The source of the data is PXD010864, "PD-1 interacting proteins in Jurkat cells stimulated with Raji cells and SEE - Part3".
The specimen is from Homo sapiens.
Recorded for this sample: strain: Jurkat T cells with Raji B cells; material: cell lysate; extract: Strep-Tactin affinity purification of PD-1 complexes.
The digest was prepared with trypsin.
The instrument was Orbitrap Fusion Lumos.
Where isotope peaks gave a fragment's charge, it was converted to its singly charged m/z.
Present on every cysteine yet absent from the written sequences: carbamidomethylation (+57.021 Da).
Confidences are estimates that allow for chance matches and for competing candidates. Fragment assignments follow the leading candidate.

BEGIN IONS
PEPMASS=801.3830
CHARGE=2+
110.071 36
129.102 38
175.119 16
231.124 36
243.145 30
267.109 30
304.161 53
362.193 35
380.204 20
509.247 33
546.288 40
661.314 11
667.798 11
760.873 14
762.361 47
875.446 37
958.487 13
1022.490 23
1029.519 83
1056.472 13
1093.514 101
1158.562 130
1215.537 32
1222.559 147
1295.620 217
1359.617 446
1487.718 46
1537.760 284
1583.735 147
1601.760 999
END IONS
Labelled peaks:
- imm H, 110.071
- y1+, 175.119
- b2+, 243.145
- y2+, 304.161
- b3-H2O+, 362.193
- b3+, 380.204
- b4+, 509.247
- y4+, 546.288
- y5+, 661.314
- y6+, 762.361
- y7+, 875.446
- y8-CH4SO+, 958.487
- y8+, 1022.490
- y9-CH4SO+, 1029.519
- b9+, 1056.472
- y9+, 1093.514
- y10-CH4SO+, 1158.562
- y10+, 1222.559
- y11-CH4SO+, 1295.620
- y11+, 1359.617
- y12+, 1487.718
- p+, 1601.760
Suggested sequence: NKHEAM(ox)ITDLEER
Posterior probability: 0.99
Error: -0.0 ppm | Explained intensity: 81% | Cleavages seen: 11 of 12 | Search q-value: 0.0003 | Organism: Homo sapiens | Measured neutral mass: 1600.751 Da